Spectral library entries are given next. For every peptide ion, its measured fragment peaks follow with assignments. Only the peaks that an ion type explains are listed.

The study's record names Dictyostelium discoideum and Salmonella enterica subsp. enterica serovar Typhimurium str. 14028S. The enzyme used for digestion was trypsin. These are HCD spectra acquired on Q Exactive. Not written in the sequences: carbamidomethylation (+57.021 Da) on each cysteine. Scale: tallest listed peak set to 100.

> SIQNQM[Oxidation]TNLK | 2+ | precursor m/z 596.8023
101.071 : 20% Q immonium
129.102 : 9% y1-H2O
130.086 : 5% y1-NH3
147.112 : 12% y1
173.128 : 100% a2
201.123 : 18% b2
243.108 : 8% internal-QN
260.196 : 7% y2
329.181 : 6% b3
374.238 : 6% y3
457.275 : 2% y4-H2O
458.262 : 2% y4-NH3
475.286 : 10% y4
487.738 : 21% y8-H2O 2+
496.745 : 4% y8 2+
622.323 : 9% y5
686.384 : 3% y6-CH4SO
718.321 : 2% b6
733.358 : 4% y6-NH3
750.378 : 7% y6
800.425 : 13% y7-CH4SO
847.398 : 3% y7-NH3
864.415 : 30% y7
928.482 : 9% y8-CH4SO
975.454 : 11% y8-NH3
992.479 : 12% y8
Confidence: high

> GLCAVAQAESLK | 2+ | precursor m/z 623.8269
101.071 : 11% Q immonium
129.102 : 28% y1-H2O
130.086 : 11% y1-NH3
133.043 : 81% C(cam) immonium
143.118 : 73% a2
147.113 : 27% y1
171.112 : 29% b2
331.142 : 62% b3
347.229 : 22% y3
402.180 : 24% b4
476.271 : 18% y4
547.308 : 26% y5
658.339 : 8% y6-NH3
675.368 : 22% y6
746.403 : 100% y7
845.469 : 64% y8
916.508 : 51% y9
1076.536 : 20% y10
Confidence: high

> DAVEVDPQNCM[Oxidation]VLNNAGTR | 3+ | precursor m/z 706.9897
101.071 : 13% Q immonium
159.076 : 51% a2
175.119 : 25% y1
187.071 : 100% b2
200.139 : 9% internal-LN-CO
201.123 : 23% internal-VE-CO
211.107 : 5% internal-VE-H2O
226.118 : 34% internal-PQ
228.133 : 12% internal-LN
229.118 : 47% internal-VE
258.144 : 17% a3
286.139 : 63% b3
326.133 : 12% internal-EVD-H2O
333.187 : 24% y3
340.158 : 16% internal-PQN
344.144 : 10% internal-EVD
387.187 : 8% a4
404.224 : 18% y4
415.180 : 55% b4
443.215 : 11% internal-VEVD
455.186 : 12% internal-DPQN
514.250 : 15% b5
518.266 : 24% y5
632.310 : 82% y6
688.305 : 5% y12-H2O 2+
713.846 : 21% y13-CH4SO 2+
736.835 : 9% y13-H2O 2+
737.333 : 39% y13-NH3 2+
745.393 : 85% y7
745.843 : 83% y13 2+
803.353 : 12% y14 2+
844.460 : 41% y8
927.500 : 15% y9-CH4SO
991.487 : 14% y9
1151.516 : 15% y10
1201.567 : 16% y11-CH4SO
1265.568 : 22% y11
Confidence: high

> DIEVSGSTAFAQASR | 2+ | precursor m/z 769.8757
102.055 : 4% E immonium
120.080 : 5% F immonium
169.097 : 1% internal-VS-H2O
175.119 : 8% y1
187.107 : 4% internal-VS
201.122 : 100% a2
211.106 : 3% b2-H2O
229.117 : 66% b2
243.133 : 5% internal-IE
262.149 : 6% y2
298.138 : 5% internal-EVS-H2O
316.150 : 2% internal-EVS
330.165 : 3% a3
333.186 : 10% y3
340.147 : 1% b3-H2O
358.159 : 68% b3
429.230 : 1% a4
457.228 : 10% b4
461.245 : 8% y4
532.282 : 18% y5
544.257 : 2% b5
679.348 : 25% y6
750.384 : 18% y7
851.432 : 16% y8
938.465 : 17% y9
995.485 : 49% y10
1065.485 : 5% y11-NH3
1082.516 : 89% y11
1181.580 : 26% y12
1310.629 : 9% y13
Confidence: high